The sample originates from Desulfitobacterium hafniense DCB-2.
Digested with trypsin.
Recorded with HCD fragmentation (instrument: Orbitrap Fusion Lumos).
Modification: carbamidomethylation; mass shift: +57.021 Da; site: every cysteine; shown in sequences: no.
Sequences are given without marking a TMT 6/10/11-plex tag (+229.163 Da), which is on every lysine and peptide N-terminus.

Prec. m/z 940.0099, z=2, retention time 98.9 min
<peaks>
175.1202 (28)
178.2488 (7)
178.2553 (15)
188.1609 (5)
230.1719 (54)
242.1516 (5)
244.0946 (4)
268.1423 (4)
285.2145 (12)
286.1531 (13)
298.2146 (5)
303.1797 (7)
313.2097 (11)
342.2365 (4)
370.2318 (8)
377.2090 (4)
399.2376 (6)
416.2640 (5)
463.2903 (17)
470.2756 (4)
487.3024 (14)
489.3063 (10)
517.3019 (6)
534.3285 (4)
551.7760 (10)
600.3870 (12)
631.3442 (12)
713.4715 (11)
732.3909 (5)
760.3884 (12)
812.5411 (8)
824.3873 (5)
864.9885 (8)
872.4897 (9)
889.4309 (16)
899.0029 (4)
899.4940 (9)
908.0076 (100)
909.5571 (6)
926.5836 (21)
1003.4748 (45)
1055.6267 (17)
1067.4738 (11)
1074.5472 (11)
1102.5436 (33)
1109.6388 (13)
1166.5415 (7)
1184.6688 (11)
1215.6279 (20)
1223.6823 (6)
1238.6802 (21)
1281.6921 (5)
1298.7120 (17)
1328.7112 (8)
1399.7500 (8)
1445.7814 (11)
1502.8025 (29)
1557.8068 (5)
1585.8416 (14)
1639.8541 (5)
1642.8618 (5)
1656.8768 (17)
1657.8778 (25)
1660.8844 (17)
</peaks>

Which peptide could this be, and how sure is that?
M[Oxidation]GFNEENVIIALQR [0.99]

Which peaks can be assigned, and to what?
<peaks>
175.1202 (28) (y1)
178.2488 (7) (?)
178.2553 (15) (?)
188.1609 (5) (?)
230.1719 (54) (intact tag)
242.1516 (5) (?)
244.0946 (4) (?)
268.1423 (4) (?)
285.2145 (12) (?)
286.1531 (13) (y2-17)
298.2146 (5) (IIA internal)
303.1797 (7) (y2)
313.2097 (11) (?)
342.2365 (4) (?)
370.2318 (8) (b2-64)
377.2090 (4) (b1)
399.2376 (6) (y3-17)
416.2640 (5) (y3)
463.2903 (17) (?)
470.2756 (4) (y4-17)
487.3024 (14) (y4)
489.3063 (10) (?)
517.3019 (6) (b3-64)
534.3285 (4) (?)
551.7760 (10) (?)
600.3870 (12) (y5)
631.3442 (12) (b4-64)
713.4715 (11) (y6)
732.3909 (5) (?)
760.3884 (12) (b5-64)
812.5411 (8) (y7)
824.3873 (5) (b5)
864.9885 (8) (?)
872.4897 (9) (?)
889.4309 (16) (b6-64)
899.0029 (4) (?)
899.4940 (9) (?)
908.0076 (100) (prec-64(2+))
909.5571 (6) (y8-17)
926.5836 (21) (y8)
1003.4748 (45) (b7-64)
1055.6267 (17) (y9)
1067.4738 (11) (b7)
1074.5472 (11) (?)
1102.5436 (33) (b8-64)
1109.6388 (13) (?)
1166.5415 (7) (b8)
1184.6688 (11) (y10)
1215.6279 (20) (b9-64)
1223.6823 (6) (?)
1238.6802 (21) (?)
1281.6921 (5) (y11-17)
1298.7120 (17) (y11)
1328.7112 (8) (b10-64)
1399.7500 (8) (b11-64)
1445.7814 (11) (y12)
1502.8025 (29) (y13)
1557.8068 (5) (?)
1585.8416 (14) (?)
1639.8541 (5) (?)
1642.8618 (5) (?)
1656.8768 (17) (?)
1657.8778 (25) (?)
1660.8844 (17) (?)
</peaks>

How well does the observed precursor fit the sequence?
Since the calculated m/z is 940.0009, the error works out to +9.6 ppm.

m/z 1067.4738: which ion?
The signal at m/z 1067.4738 corresponds to b7, namely the first 7 residues (MGFNEEN), charge 1+.

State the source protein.
GCN5-related N-acetyltransferase (Dhaf_3210, B8G1H7), residues 280 to 293.

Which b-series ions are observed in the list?
b1, b5, b7 and b8.